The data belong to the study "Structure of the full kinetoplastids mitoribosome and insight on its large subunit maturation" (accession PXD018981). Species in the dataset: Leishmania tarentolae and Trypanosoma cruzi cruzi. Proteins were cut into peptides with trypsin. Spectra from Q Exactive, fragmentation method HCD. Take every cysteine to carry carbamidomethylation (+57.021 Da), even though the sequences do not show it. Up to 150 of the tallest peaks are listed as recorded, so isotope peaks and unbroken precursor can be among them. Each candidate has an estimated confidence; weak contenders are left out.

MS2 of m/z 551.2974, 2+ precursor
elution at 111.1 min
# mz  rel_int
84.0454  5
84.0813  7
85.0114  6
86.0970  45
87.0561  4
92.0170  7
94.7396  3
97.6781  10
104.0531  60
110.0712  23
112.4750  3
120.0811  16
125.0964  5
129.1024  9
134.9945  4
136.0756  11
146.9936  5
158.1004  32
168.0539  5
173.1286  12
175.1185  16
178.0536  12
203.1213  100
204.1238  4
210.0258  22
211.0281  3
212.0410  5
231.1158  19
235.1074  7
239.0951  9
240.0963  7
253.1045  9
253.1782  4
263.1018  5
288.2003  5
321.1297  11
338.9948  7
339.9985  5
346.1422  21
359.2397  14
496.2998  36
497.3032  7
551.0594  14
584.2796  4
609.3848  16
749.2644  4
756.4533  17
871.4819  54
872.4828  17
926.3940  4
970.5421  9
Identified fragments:
- 203.1213: a2
- 104.0531: imm. M
- 871.4819: y7
- 86.0970: imm. L/I
- 496.2998: y4
- 110.0712: imm. H
- 346.1422: b3
- 231.1158: b2
- 872.4828: y7 13C
- 756.4533: y6
- 175.1185: y1
- 609.3848: y5
- 120.0811: imm. F
- 359.2397: y3
- 970.5421: y8
- 497.3032: y4 13C
- 235.1074: DF-CO internal
- 288.2003: y2
- 263.1018: DF internal
- 204.1238: a2 13C
Leading candidate: MVDFLHALR
Match confidence: 0.99
Mods: none
Intensity explained: 66%
Bonds covered: 8 of 8
From protein: Uncharacterized protein (LtaPh_1612200, A0A640KCQ4)
Order not fixed by the main ion series: none